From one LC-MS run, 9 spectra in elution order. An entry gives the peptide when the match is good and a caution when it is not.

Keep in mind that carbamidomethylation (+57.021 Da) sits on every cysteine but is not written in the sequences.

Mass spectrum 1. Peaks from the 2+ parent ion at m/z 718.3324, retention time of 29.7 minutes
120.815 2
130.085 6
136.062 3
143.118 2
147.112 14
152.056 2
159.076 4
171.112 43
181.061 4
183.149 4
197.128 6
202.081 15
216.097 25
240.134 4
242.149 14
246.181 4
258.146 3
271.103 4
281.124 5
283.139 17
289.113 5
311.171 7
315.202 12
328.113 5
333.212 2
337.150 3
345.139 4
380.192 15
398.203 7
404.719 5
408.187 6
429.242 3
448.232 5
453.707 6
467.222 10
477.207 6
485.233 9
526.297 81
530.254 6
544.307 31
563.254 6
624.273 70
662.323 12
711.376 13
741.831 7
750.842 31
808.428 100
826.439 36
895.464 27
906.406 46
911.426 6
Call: LGASNSPGQPNS[Phospho]VK, 0.99
PTMs: phosphorylation on S12
Precursor neutral mass: 1434.650 Da
Assignments: 808.428 is y8-H3PO4; 526.297 is y5-H3PO4; 624.273 is y5; 906.406 is y8; 171.112 is b2; 895.464 is y9-H3PO4; 216.097 is GAS internal; 283.139 is PGQ internal; 380.192 is PGQP internal; 202.081 is SN internal; 147.112 is y1; 242.149 is b3; 711.376 is y7-H3PO4; 315.202 is y3-H3PO4; 311.171 is b4-H2O; 130.085 is y1-NH3; 453.707 is y8²⁺; 530.254 is b6; 289.113 is SNS internal; 404.719 is y8-H3PO4²⁺; 448.232 is y9-H3PO4²⁺; 246.181 is y2; 271.103 is SNS-H2O internal; 159.076 is AS internal; 429.242 is y4-H3PO4; 143.118 is a2

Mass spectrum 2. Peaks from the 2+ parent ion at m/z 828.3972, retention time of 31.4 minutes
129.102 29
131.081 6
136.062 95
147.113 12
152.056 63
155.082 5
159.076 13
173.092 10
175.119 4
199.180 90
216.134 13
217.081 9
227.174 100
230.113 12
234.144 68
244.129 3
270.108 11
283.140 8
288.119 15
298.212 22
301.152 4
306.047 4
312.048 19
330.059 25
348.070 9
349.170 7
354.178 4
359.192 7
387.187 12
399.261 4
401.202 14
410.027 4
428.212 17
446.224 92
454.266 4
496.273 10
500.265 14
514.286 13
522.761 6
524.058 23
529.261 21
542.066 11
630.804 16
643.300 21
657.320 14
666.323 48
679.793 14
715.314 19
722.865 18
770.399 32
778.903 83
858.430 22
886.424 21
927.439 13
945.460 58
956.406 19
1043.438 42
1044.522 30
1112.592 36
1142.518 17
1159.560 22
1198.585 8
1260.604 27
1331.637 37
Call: ILATDVSSKNT[Phospho]PDSK, 0.99
PTMs: phosphorylation on T11
Precursor neutral mass: 1654.780 Da
Assignments: 227.174 is b2; 446.224 is y4; 199.180 is a2; 234.144 is y2; 945.460 is y9-H3PO4; 666.323 is y13-H3PO4²⁺; 1043.438 is y9; 1331.637 is y13-H3PO4; 1112.592 is b11-H3PO4; 1044.522 is y10-H3PO4; 129.102 is y1-H2O; 1260.604 is y12-H3PO4; 1159.560 is y11-H3PO4; 298.212 is b3; 858.430 is y8-H3PO4; 643.300 is y6-H3PO4; 529.261 is y5-H3PO4; 956.406 is y8; 715.314 is y13²⁺; 722.865 is y14-H3PO4²⁺; 428.212 is y4-H2O; 630.804 is y12-H3PO4²⁺; 288.119 is ATD internal; 679.793 is y12²⁺; 401.202 is LATD internal; 514.286 is b5; 216.134 is y2-H2O; 387.187 is ATDV internal; 147.113 is y1; 270.108 is ATD-H2O internal; 173.092 is AT internal; 496.273 is b5-H2O; 217.081 is TD internal; 349.170 is y3; 155.082 is AT-H2O internal; 399.261 is b4

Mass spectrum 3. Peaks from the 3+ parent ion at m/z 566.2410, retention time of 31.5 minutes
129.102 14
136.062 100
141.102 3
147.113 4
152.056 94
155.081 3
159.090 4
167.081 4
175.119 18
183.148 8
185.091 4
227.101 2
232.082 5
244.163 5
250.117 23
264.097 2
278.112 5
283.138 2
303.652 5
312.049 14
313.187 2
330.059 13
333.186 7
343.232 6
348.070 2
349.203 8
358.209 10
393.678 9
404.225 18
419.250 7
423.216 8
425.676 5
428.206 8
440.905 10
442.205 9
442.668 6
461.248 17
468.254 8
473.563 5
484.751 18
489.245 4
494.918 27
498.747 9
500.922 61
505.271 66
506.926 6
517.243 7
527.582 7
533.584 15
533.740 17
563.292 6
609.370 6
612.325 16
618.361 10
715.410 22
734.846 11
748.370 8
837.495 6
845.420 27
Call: [Gln->pyro-Glu]-QS[Phospho]PSSKHS[Phospho]PLTASAR, 0.95
PTMs: cyclisation to pyroglutamate on the N-terminus, phosphorylation on S2 and phosphorylation on S8
Precursor neutral mass: 1695.701 Da
Assignments: 505.271 is y5; 715.410 is y7; 404.225 is y4; 175.119 is y1; 461.248 is y9-H3PO4²⁺; 612.325 is y12-H3PO4²⁺; 533.584 is parent-H3PO4³⁺; 358.209 is y7²⁺; 618.361 is y6; 349.203 is y7-H2O²⁺; 333.186 is y3; 442.668 is b8-H3PO4²⁺; 473.563 is y13³⁺; 278.112 is b3-H3PO4

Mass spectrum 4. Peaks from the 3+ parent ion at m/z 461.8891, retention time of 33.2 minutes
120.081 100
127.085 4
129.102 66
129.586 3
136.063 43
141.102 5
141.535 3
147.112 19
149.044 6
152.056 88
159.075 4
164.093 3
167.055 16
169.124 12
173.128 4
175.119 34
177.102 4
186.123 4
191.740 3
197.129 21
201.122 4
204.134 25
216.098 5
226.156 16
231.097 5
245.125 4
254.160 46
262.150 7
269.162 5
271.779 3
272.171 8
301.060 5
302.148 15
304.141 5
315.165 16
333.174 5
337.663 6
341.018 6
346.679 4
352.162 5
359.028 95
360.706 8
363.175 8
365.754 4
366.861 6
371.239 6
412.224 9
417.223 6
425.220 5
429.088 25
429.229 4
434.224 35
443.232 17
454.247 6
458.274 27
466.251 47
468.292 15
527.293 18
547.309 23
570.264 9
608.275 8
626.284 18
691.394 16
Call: RPSSS[Phospho]EIITEGK, 0.50 / RPS[Phospho]SSEIITEGK, 0.25 / RPSS[Phospho]SEIITEGK, 0.25
Precursor neutral mass: 1382.645 Da
Assignments for the first candidate: 129.102 is y1-H2O; 254.160 is b2; 434.224 is y4; 204.134 is y2; 547.309 is y5; 147.112 is y1; 626.284 is b6-H3PO4; 315.165 is y3-H2O; 333.174 is y3; 429.229 is parent-H3PO4³⁺; 186.123 is y2-H2O

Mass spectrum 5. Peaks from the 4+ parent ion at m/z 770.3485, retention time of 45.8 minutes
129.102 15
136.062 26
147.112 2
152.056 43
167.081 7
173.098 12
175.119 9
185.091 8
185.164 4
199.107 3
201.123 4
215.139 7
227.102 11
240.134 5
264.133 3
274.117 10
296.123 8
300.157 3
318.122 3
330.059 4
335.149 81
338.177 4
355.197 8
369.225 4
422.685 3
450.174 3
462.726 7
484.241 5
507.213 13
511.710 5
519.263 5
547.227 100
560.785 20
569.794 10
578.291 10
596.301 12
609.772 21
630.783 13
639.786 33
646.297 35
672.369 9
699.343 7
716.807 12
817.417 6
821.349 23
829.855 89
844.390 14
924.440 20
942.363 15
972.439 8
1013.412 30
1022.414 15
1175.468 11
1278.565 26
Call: LTHS[Phospho]LSTSDITAIPEKENEGNDVPDCR, 0.40 / LTHSLS[Phospho]TSDITAIPEKENEGNDVPDCR, 0.25 / LTHSLST[Phospho]SDITAIPEKENEGNDVPDCR, 0.10 / LTHSLSTS[Phospho]DITAIPEKENEGNDVPDCR, 0.10
Precursor neutral mass: 3077.365 Da
Assignments for the first candidate: 547.227 is y4; 829.855 is y14²⁺; 335.149 is y2; 646.297 is y5; 821.349 is y14-NH3²⁺; 609.772 is b11-H2O²⁺; 924.440 is b9-H3PO4; 1022.414 is b9; 716.807 is y12²⁺; 1175.468 is y10; 227.102 is PE internal; 274.117 is y4²⁺; 569.794 is b11-H3PO4²⁺; 175.119 is y1; 355.197 is PEK internal; 972.439 is y17²⁺; 215.139 is b2; 462.726 is b9-H3PO4²⁺; 484.241 is PEKE internal; 511.710 is b9²⁺; 519.263 is b10-H3PO4²⁺; 201.123 is LS internal; 450.174 is y3; 199.107 is PE-CO internal; 318.122 is y2-NH3

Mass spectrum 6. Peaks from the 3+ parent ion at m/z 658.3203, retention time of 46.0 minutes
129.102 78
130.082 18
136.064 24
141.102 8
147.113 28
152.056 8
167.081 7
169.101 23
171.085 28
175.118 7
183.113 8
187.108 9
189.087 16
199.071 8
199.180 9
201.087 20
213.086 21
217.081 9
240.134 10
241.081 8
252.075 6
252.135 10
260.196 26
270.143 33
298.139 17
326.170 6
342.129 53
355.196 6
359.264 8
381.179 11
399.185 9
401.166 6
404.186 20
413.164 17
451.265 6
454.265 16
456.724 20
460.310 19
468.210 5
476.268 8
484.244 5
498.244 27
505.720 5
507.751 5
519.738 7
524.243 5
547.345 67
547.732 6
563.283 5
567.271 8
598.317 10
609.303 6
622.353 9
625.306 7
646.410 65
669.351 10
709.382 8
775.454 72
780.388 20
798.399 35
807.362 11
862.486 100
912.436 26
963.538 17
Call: S[Phospho]SLKAEAENTSEVSTVLK, 0.75 / SS[Phospho]LKAEAENTSEVSTVLK, 0.25
Precursor neutral mass: 1971.939 Da
Assignments for the first candidate: 862.486 is y8; 129.102 is y1-H2O; 775.454 is y7; 547.345 is y5; 646.410 is y6; 798.399 is b8-H3PO4; 270.143 is b3-H3PO4; 147.113 is y1; 260.196 is y2; 912.436 is b9-H3PO4; 456.724 is b9-H3PO4²⁺; 201.087 is AE internal; 460.310 is y4; 963.538 is y9; 189.087 is TS internal; 598.317 is b6-H3PO4; 669.351 is b7-H3PO4; 187.108 is VS internal; 217.081 is SE internal; 199.071 is SE-H2O internal; 359.264 is y3; 401.166 is AEAE internal

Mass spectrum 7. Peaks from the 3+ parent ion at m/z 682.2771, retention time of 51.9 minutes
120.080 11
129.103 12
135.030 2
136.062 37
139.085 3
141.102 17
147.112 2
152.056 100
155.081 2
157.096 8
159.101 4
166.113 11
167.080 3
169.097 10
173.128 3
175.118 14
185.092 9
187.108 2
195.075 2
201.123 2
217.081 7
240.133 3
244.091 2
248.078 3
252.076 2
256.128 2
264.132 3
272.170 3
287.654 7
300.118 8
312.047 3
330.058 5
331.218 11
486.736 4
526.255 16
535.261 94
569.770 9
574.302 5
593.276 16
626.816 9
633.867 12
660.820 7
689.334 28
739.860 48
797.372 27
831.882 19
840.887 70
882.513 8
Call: APSDT[Phospho]GSLS[Phospho]PPWDQDRR, 0.40 / APS[Phospho]DTGSLS[Phospho]PPWDQDRR, 0.35 / APSDTGS[Phospho]LS[Phospho]PPWDQDRR, 0.25
Precursor neutral mass: 2043.809 Da
Assignments for the first candidate: 535.261 is y8²⁺; 689.334 is y5; 141.102 is a2; 526.255 is y8-H2O²⁺; 175.118 is y1; 331.218 is y2; 166.113 is y2²⁺; 169.097 is b2; 569.770 is y9-H3PO4²⁺; 300.118 is PSD internal; 287.654 is y4²⁺; 574.302 is y4; 486.736 is y7²⁺; 256.128 is b3

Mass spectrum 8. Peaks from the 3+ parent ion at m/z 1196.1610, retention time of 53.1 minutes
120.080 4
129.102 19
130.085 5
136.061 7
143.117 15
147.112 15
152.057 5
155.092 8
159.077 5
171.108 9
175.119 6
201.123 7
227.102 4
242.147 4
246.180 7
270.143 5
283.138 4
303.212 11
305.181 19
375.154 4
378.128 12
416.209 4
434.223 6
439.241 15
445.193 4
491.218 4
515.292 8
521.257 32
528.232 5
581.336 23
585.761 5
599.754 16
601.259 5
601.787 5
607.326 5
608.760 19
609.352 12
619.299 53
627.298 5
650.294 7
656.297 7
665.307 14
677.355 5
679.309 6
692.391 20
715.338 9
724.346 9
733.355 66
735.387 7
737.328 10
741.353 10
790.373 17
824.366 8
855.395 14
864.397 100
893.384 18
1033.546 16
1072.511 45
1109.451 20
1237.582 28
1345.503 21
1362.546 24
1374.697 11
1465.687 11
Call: VAPGQRPAQGATGTDLDFDLS[Phospho]SDSES[Phospho]SSESEGTK, 0.35 / VAPGQRPAQGATGTDLDFDLSS[Phospho]DSES[Phospho]SSESEGTK, 0.20 / VAPGQRPAQGATGT[Phospho]DLDFDLSSDSES[Phospho]SSESEGTK, 0.05 / VAPGQRPAQGAT[Phospho]GTDLDFDLSSDSES[Phospho]SSESEGTK, 0.05
Precursor neutral mass: 3585.461 Da
Assignments for the first candidate: 521.257 is y5; 1109.451 is y11-H3PO4; 305.181 is y3; 129.102 is y1-H2O; 893.384 is y9-H3PO4; 1033.546 is b11; 439.241 is PGQR internal; 147.112 is y1; 143.117 is a2; 609.352 is b6; 378.128 is DFD internal; 737.328 is y7; 824.366 is y8; 650.294 is y6; 434.223 is y4; 130.085 is y1-NH3; 607.326 is PGQRPA internal; 416.209 is y4-H2O; 120.080 is immonium F; 283.138 is PGQ internal; 445.193 is TDLD internal

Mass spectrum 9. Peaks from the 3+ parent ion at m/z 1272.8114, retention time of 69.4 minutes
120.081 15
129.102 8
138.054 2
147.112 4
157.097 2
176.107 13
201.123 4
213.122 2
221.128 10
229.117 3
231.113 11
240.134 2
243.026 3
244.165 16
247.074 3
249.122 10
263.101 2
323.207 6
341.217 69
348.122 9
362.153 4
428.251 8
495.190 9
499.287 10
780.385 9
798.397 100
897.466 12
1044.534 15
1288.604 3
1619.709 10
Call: FTMDLDS[Phospho]DEDFS[Phospho]DFDEKTDDEDFVPSDASPPK, 0.75
Precursor neutral mass: 3815.412 Da
Assignments: 798.397 is y8; 341.217 is y3; 244.165 is y2; 1044.534 is y10; 120.081 is immonium F; 897.466 is y9; 231.113 is b2-H2O; 499.287 is y5; 1619.709 is y15; 249.122 is b2; 221.128 is a2; 780.385 is y8-H2O; 495.190 is b4; 348.122 is TMD internal; 428.251 is y4; 129.102 is y1-H2O; 323.207 is y3-H2O; 362.153 is b3-H2O; 201.123 is DL-CO internal; 147.112 is y1; 229.117 is DL internal; 1288.604 is y12; 247.074 is MD internal; 263.101 is DF internal

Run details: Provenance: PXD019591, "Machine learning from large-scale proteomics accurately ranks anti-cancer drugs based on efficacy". The material is from Homo sapiens. Experimental condition: material: cancer cell line. The protease here was trypsin. MS/MS acquired on Q Exactive Plus.